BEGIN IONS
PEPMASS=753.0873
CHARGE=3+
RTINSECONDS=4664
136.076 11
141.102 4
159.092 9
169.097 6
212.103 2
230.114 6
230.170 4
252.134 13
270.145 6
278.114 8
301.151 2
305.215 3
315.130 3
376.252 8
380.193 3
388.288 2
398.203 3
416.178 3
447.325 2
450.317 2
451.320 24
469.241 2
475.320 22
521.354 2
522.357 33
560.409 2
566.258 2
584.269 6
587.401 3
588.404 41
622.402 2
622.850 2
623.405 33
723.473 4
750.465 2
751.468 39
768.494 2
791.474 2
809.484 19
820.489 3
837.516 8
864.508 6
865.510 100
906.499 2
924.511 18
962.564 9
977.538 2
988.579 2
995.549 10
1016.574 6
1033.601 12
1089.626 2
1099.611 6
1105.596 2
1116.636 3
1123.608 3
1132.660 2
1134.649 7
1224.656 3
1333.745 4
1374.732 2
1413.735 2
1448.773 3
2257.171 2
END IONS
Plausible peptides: {"[+304.2071]-AVIYNPATQADWTAK[+304.2071]": "very strong"}
Modified residues: a TMTpro tag on the N-terminus and a TMTpro tag on K15; Formula: C91[13C]14H163N21[15N]4O29; Theoretical neutral mass: 2256.2400 Da; Precursor mass error: +0.0 ppm; Explained intensity: 91%; Cleavages seen: 14 of 14; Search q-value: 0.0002; Protein's organism: Rattus norvegicus; Measured neutral mass: 2256.240 Da; Residues whose order the peaks leave open: none
Marked peaks:
| m/z | ion |
|---|---|
| 865.510 | b5 |
| 588.404 | b3 |
| 751.468 | b4 |
| 623.405 | y3 |
| 522.357 | y2 |
| 451.320 | y1 |
| 475.320 | b2 |
| 809.484 | y4 |
| 924.511 | y5 |
| 252.134 | internal PAT-H2O |
| 1033.601 | b7 |
| 136.076 | imm Y |
| 995.549 | y6 |
| 159.092 | imm W |
| 962.564 | b6 |
| 376.252 | b1 |
| 278.114 | internal YN |
| 837.516 | a5 |
| 1134.649 | b8 |
| 230.114 | internal TQ |
| 1016.574 | b7-NH3 |
| 169.097 | internal PA |
| 584.269 | internal PATQAD |
| 270.145 | internal PAT |
| 1333.745 | b10 |
| 723.473 | a4 |
| 141.102 | internal PA-CO |
| 1116.636 | b8-H2O |
| 398.203 | internal PATQ |
| 305.215 | whole tag |
| 1224.656 | y8 |
| 416.178 | internal TQAD |
| 1123.608 | y7 |
| 1448.773 | b11 |
| 315.130 | internal QAD |
| 212.103 | internal NP |
| 301.151 | internal ATQ |
| 906.499 | y5-H2O |
| 1374.732 | y10-H2O |
| 469.241 | internal PATQA |
| 977.538 | y6-H2O |
| 560.409 | a3 |
| 1105.596 | y7-H2O |
| 447.325 | a2 |
| 791.474 | y4-H2O |

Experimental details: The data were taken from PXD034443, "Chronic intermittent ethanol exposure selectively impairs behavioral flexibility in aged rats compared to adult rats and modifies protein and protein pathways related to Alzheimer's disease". The sample comes from Rattus norvegicus. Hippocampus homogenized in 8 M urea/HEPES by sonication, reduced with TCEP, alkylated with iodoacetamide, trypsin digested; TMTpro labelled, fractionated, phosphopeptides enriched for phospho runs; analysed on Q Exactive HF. Proteolytic enzyme: trypsin. Run on Q Exactive HF.